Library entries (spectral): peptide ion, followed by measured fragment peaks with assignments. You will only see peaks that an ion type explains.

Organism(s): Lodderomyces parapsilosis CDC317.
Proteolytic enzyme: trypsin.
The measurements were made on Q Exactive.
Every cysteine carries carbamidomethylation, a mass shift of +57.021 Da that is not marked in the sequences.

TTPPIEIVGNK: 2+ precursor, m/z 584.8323
129.102 / 24 [y1-18]
130.086 / 5 [y1-17]
147.113 / 3 [y1]
157.097 / 2 [int. VG]
175.108 / 8 [a2]
183.149 / 2 [int. PI-28]
203.102 / 4 [b2]
211.144 / 1 [int. PI]
215.139 / 1 [int. IE-28]
243.134 / 1 [int. IE]
318.177 / 2 [y3]
340.186 / 3 [int. PIE]
417.245 / 2 [y4]
435.258 / 11 [y8^2]
437.239 / 2 [int. PPIE]
453.270 / 1 [int. PIEI]
475.268 / 2 [y9-17^2]
483.784 / 100 [y9^2]
530.332 / 2 [y5]
550.324 / 3 [int. PPIEI]
649.392 / 3 [int. PPIEIV]
659.370 / 4 [y6]
772.455 / 4 [y7]
869.508 / 15 [y8]
966.560 / 20 [y9]
Confidence: 0.99